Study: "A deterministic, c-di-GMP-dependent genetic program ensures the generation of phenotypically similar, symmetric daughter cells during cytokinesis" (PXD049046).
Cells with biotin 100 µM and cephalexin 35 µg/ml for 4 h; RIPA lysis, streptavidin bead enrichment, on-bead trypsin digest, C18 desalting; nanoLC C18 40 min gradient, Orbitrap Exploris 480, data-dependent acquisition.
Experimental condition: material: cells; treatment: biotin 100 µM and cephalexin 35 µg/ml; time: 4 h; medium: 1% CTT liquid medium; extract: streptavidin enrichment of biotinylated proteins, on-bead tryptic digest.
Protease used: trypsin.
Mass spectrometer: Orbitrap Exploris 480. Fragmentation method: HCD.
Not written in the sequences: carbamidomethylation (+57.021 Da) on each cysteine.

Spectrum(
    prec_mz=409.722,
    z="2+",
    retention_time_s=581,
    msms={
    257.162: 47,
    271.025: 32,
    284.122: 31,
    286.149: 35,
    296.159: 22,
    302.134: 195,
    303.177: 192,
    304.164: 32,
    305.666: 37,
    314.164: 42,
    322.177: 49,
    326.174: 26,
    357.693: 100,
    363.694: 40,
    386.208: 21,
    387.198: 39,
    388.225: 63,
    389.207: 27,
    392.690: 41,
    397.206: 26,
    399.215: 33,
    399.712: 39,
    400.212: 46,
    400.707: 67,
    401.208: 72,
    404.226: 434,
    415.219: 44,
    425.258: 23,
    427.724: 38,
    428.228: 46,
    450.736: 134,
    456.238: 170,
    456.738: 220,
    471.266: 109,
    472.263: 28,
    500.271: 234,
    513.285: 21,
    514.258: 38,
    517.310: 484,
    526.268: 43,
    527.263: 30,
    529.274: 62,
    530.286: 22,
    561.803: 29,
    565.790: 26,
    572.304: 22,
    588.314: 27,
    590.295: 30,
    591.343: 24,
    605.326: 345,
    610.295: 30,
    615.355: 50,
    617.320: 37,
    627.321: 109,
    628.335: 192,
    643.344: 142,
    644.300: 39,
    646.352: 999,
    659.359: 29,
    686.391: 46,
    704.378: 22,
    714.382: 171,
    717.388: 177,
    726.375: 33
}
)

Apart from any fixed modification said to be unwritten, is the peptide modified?
No, there is none to report.

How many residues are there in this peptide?
Its length is 8 residues.

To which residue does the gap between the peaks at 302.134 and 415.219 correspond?
The residue matching the gap of 113.085 is leucine or isoleucine (L/I), residue mass 113.084.

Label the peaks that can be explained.
284.122 b3-H2O | 286.149 y3-NH3 | 302.134 b3 | 303.177 y3 | 387.198 y4-NH3 | 397.206 b4-H2O | 401.208 prec-NH3++ | 404.226 y4 | 415.219 b4 | 517.310 y5 | 628.335 y6-H2O | 646.352 y6 | 717.388 y7

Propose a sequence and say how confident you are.
TAELTGAR
Certainty: 0.99
Lower-ranked matches: nothing close

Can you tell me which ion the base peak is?
The peak at m/z 646.352 comes from y6, that is, the last 6 residues (ELTGAR), charge 1+.